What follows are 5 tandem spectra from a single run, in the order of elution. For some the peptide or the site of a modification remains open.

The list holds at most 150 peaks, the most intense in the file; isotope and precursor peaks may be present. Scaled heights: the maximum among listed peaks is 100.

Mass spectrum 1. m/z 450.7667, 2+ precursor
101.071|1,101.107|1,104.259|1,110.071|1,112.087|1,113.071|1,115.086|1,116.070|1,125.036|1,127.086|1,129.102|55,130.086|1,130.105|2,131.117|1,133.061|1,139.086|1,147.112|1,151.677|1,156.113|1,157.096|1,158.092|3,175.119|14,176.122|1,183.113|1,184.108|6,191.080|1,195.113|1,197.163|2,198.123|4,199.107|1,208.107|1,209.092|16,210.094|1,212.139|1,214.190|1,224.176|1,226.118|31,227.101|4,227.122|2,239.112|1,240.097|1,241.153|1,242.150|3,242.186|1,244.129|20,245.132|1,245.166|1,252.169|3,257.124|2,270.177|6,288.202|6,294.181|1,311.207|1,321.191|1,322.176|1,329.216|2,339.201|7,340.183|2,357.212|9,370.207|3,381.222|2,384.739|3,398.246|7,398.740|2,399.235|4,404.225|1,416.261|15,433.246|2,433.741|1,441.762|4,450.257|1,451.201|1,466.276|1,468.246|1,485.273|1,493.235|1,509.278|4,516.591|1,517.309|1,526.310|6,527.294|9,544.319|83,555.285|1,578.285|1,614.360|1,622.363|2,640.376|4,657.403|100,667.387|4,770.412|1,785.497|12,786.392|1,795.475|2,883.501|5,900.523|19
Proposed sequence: DKIQQLR (50%); alternatively DKLQQLR (50%)
I/L variants: identical fragment masses.
Fragment assignments (top candidate): 101.071 [imm. Q] | 101.107 [imm. K] | 112.087 [imm. R-NH3] | 158.092 [y1-NH3] | 175.119 [y1] | 176.122 [y1 13C] | 214.190 [internal KI-CO] | 226.118 [b2-H2O] | 227.101 [b2-NH3] | 227.122 [b2-H2O 13C] | 242.150 [internal IQ] | 242.186 [internal KI] | 244.129 [b2] | 245.132 [b2 13C] | 257.124 [internal QQ] | 288.202 [y2] | 329.216 [a3] | 339.201 [b3-H2O] | 340.183 [b3-NH3] | 357.212 [b3] | 370.207 [internal IQQ] | 384.739 [y6-NH3++] | 399.235 [y3-NH3] | 416.261 [y3] | 441.762 [precursor-H2O++] | 468.246 [b4-NH3] | 485.273 [b4] | 526.310 [y4-H2O] | 527.294 [y4-NH3] | 544.319 [y4] | 640.376 [y5-NH3] | 657.403 [y5] | 785.497 [y6] | 900.523 [precursor]

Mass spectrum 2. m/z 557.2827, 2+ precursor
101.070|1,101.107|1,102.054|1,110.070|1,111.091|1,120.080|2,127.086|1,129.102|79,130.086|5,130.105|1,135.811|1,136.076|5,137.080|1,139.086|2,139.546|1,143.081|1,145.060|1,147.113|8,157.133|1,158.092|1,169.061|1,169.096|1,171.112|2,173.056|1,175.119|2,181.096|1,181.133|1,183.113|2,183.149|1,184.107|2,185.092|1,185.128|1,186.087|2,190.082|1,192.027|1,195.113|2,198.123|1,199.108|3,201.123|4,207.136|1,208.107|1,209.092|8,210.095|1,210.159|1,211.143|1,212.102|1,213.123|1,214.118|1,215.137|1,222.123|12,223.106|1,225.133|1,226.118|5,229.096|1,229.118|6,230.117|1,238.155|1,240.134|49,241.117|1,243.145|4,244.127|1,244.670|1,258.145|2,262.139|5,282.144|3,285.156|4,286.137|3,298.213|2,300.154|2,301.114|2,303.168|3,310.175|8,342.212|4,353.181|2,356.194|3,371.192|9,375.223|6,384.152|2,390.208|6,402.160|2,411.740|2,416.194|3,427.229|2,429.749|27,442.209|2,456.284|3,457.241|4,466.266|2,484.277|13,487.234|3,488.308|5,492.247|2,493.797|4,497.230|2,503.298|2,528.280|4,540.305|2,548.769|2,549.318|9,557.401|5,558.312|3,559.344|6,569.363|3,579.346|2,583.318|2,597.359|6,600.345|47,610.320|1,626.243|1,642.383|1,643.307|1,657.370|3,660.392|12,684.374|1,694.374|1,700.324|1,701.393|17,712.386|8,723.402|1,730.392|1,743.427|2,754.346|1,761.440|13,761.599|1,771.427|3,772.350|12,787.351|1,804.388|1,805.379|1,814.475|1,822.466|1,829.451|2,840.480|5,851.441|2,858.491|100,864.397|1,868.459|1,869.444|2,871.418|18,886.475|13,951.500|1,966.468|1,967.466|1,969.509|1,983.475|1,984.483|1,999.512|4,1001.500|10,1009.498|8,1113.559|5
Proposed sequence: NKVEDAFYK (90%)
Mods: none
Calculated monoisotopic mass: 1112.5502 Da
Fragment assignments: 101.107 [imm. K] | 102.054 [imm. E] | 120.080 [imm. F] | 129.102 [y1-H2O] | 130.086 [y1-NH3] | 130.105 [y1-H2O 13C] | 136.076 [imm. Y] | 137.080 [imm. Y 13C] | 147.113 [y1] | 225.133 [b2-H2O] | 226.118 [b2-NH3] | 243.145 [b2] | 310.175 [y2] | 342.212 [b3] | 457.241 [y3] | 528.280 [y4] | 548.769 [precursor-NH3++] | 643.307 [y5] | 754.346 [y6-H2O] | 772.350 [y6] | 804.388 [b7] | 871.418 [y7] | 999.512 [y8] | 1113.559 [precursor]

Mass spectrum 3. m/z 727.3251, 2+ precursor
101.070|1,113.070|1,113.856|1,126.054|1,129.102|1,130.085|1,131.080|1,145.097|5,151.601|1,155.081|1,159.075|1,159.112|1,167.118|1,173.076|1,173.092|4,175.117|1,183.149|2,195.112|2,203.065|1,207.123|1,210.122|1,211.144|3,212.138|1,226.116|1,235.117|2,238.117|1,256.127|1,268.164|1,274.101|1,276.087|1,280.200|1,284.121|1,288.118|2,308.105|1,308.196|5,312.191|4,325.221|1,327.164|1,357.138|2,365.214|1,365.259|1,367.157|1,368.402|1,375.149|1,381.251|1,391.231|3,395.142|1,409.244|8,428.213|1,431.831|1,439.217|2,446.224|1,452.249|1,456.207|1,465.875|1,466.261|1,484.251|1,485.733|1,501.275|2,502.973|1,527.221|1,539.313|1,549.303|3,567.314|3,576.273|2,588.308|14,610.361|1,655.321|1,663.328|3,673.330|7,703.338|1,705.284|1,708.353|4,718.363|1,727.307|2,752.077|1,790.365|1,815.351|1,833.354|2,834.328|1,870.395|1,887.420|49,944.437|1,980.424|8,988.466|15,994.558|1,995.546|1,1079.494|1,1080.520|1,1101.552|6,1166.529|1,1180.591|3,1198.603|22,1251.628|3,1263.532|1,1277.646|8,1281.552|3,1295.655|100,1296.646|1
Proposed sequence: TADSVFC[Carbamidomethyl]PHYEK (90%)
Mods: carbamidomethylation on C7
Calculated monoisotopic mass: 1452.6344 Da
Fragment assignments: 129.102 [y1-H2O] | 130.085 [y1-NH3] | 145.097 [a2] | 155.081 [b2-H2O] | 173.092 [b2] | 288.118 [b3] | 357.138 [b4-H2O] | 375.149 [b4] | 439.217 [y3] | 456.207 [b5-H2O] | 576.273 [y4] | 655.321 [y5-H2O] | 673.330 [y5] | 815.351 [y6-H2O] | 833.354 [y6] | 980.424 [y7] | 1079.494 [y8] | 1166.529 [y9] | 1263.532 [y10-H2O] | 1281.552 [y10]

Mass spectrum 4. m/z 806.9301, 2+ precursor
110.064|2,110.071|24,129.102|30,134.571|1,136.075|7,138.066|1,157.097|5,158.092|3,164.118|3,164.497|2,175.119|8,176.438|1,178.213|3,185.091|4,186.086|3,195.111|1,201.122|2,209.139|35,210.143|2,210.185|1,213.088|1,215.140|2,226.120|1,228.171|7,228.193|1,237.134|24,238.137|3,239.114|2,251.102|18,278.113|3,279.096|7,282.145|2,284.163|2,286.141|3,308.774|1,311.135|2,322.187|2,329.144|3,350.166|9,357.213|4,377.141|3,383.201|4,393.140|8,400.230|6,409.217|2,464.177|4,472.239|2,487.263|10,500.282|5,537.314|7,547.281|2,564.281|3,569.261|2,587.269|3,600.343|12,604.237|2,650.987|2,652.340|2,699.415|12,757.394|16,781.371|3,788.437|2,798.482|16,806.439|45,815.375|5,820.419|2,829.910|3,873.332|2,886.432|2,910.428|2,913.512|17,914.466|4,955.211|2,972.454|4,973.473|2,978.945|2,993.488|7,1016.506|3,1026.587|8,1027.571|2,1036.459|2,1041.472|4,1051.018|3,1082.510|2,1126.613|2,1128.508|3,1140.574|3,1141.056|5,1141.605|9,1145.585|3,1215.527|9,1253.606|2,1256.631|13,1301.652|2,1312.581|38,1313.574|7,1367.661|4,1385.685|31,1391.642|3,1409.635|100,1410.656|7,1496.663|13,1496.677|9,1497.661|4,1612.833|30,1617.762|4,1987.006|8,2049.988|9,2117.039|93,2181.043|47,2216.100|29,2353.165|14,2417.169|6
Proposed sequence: VKEDDLDVVLSPQR (99%)
Mods: none
Calculated monoisotopic mass: 1611.8468 Da
Fragment assignments: 158.092 [y1-NH3] | 175.119 [y1] | 228.171 [b2] | 357.213 [b3] | 383.201 [y3-NH3] | 400.230 [y3] | 472.239 [b4] | 487.263 [y4] | 569.261 [b5-H2O] | 587.269 [b5] | 600.343 [y5] | 699.415 [y6] | 757.394 [y13++] | 798.482 [y7] | 815.375 [b7] | 913.512 [y8] | 1026.587 [y9] | 1126.613 [b10] | 1141.605 [y10] | 1256.631 [y11] | 1367.661 [y12-H2O] | 1385.685 [y12]

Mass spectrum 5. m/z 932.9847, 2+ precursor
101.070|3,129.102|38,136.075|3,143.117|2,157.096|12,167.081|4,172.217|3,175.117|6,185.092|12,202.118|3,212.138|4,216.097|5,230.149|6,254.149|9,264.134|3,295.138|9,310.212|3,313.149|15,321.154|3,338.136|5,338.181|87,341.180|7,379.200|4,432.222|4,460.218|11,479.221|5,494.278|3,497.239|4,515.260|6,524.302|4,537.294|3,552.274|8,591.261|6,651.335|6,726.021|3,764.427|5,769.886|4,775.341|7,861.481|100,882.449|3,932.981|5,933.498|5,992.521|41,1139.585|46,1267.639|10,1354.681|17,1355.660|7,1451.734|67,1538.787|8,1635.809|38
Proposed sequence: TKPSPSQFMPLVVDYR (99%)
Mods: none
Calculated monoisotopic mass: 1863.9553 Da
Fragment assignments: 101.070 [imm. Q] | 136.075 [imm. Y] | 157.096 [internal PS-CO] | 167.081 [internal PS-H2O] | 175.117 [y1] | 185.092 [internal PS] | 212.138 [b2-H2O] | 216.097 [internal SQ] | 230.149 [b2] | 295.138 [internal PSQ-H2O] | 310.212 [internal PLV] | 313.149 [internal PSQ] | 321.154 [y2-NH3] | 338.181 [y2] | 460.218 [internal PSQF] | 524.302 [internal PLVVD] | 552.274 [y4] | 591.261 [internal PSQFM] | 651.335 [y5] | 764.427 [y6] | 769.886 [y13++] | 861.481 [y7] | 882.449 [y15++] | 932.981 [precursor++] | 992.521 [y8] | 1139.585 [y9] | 1267.639 [y10] | 1354.681 [y11] | 1451.734 [y12] | 1635.809 [y14]

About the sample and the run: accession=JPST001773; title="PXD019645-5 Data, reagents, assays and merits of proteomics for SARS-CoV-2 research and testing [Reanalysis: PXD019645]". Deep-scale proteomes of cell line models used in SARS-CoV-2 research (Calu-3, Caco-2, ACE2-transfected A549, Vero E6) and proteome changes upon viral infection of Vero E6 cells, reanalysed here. Cell lysate digested and fractionated offline (about 48 fractions); fractions analysed by LC-MS/MS on an Orbitrap Fusion Lumos, processed with MaxQuant. Protein digestion was performed with trypsin. Run on Orbitrap Fusion Lumos.